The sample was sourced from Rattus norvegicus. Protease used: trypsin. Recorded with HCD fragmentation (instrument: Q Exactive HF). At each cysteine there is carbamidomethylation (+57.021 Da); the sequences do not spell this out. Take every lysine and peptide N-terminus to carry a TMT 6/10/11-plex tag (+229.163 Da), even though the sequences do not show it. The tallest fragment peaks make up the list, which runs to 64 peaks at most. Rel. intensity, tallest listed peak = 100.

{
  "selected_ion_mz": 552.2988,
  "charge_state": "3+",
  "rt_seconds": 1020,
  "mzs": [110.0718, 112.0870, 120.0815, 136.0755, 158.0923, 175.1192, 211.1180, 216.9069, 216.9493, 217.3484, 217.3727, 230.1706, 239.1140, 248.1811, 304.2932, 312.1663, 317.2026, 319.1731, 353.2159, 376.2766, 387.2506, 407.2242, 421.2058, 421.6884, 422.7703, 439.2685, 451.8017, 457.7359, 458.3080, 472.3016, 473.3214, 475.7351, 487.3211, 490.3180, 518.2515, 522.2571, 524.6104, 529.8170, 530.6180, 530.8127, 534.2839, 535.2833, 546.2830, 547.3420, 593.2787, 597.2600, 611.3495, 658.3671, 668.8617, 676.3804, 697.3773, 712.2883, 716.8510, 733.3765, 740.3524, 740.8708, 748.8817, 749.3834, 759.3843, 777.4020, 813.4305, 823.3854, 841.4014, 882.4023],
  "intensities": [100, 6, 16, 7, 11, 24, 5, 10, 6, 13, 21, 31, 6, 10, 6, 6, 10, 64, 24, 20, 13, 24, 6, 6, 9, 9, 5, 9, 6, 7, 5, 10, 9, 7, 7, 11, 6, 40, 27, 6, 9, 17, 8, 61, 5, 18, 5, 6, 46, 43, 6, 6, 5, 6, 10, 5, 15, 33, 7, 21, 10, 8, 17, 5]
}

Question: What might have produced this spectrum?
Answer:
1. KGQ(+0.98)AVDYDGSR	secure

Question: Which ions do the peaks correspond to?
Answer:
- immonium R-NH3, 112.0870
- immonium Y, 136.0755
- y1-NH3, 158.0923
- y1, 175.1192
- cleaved tag, 230.1706
- y3, 319.1731
- b3++, 387.2506
- b4++, 422.7703
- b5++, 472.3016
- b6++, 529.8170
- y5, 597.2600
- b7++, 611.3495
- b8++, 668.8617
- b9++, 697.3773
- y6, 712.2883
- y8, 882.4023

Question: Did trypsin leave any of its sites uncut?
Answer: 1; cleavage was missed after K1.

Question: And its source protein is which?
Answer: Protein disulfide-isomerase A4 (Pdia4, P38659), residues 143 to 153.

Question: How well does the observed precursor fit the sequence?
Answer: m/z calculated: 552.2982. Resulting error: +1.1 ppm.